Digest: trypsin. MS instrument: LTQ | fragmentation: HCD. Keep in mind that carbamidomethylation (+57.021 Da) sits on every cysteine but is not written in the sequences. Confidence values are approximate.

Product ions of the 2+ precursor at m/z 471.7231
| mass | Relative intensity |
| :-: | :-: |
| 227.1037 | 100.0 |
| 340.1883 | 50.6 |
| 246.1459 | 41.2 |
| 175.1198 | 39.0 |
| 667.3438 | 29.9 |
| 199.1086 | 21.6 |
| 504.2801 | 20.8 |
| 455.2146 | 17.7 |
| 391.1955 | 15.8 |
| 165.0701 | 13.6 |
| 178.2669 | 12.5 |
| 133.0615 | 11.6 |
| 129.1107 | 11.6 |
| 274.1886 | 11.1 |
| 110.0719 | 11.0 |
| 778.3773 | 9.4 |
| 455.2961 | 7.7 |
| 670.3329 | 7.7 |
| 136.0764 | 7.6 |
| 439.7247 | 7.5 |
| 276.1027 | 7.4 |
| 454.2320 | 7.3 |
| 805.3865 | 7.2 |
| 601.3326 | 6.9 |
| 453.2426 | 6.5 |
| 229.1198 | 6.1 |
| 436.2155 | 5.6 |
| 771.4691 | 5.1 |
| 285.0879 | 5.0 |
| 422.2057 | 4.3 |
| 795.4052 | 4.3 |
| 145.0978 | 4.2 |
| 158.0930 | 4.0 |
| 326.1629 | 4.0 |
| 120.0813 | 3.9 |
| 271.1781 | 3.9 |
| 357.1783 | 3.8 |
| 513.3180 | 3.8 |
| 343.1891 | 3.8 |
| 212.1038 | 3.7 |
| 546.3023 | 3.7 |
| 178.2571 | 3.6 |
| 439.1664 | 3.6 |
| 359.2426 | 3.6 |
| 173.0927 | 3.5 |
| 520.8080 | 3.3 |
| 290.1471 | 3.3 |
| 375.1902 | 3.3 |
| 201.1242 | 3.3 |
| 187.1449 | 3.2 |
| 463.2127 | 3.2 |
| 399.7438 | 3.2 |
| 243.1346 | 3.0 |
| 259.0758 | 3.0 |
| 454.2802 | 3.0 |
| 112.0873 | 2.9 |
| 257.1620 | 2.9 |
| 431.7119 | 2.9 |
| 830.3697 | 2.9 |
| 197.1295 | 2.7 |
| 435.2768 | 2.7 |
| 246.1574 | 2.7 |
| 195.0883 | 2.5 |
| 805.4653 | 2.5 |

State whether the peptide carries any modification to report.
Yes. Mods: oxidation on M1.

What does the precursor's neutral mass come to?
Computed: 941.432 Da. Method: (m/z − 1.00728) × 2.

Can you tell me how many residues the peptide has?
The peptide has 7 residues.

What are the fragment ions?
175.12 -> y_1 +R | 290.15 -> y_2 +D | 391.20 -> y_3 +T | 504.28 -> y_4 +L | 667.34 -> y_5 +Y | 795.41 -> y_6 +Q | 276.10 -> b_2 +M[Oxidation]Q | 439.17 -> b_3 +Y | 158.09 -> y_1-NH3 | 778.38 -> y_6-NH3 | 212.10 -> b_2-CH4SO | 259.08 -> b_2-NH3 | 439.72 -> parent-CH4SO²⁺ | 463.21 -> parent-NH3²⁺ | 112.09 -> immonium R-NH3 | 136.08 -> immonium Y

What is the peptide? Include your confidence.
M[Oxidation]QYLTDR [high, 99%]

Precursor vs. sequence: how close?
Against the calculated m/z of 471.7211, the error is +4.2 ppm.